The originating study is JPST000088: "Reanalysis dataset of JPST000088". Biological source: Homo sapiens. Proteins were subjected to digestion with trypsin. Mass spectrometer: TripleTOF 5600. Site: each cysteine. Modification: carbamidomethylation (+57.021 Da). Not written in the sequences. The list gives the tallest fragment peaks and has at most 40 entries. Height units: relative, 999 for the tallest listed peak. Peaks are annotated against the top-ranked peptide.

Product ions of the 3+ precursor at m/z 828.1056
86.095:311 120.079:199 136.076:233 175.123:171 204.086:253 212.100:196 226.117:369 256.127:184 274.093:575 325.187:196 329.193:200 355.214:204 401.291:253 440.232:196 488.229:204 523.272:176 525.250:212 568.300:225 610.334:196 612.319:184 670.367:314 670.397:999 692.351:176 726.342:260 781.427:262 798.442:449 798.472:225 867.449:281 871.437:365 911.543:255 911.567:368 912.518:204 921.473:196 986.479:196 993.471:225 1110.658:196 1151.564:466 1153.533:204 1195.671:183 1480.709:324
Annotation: y1+ +R at 175.123, y3+ +II at 401.291, y6+ +PGD at 670.397, y7+ +Q at 798.442, y8+ +I at 911.543, y11+ +GNL at 1195.671, y7-NH3+ at 781.427, b6-H2O+ at 568.300, imm L/I at 86.095
Candidate peptides:
1) TGSINISVWDDVGNLIQPGDIIR - 60%
2) none of these - 40%
Precursor neutral mass: 2481.295 Da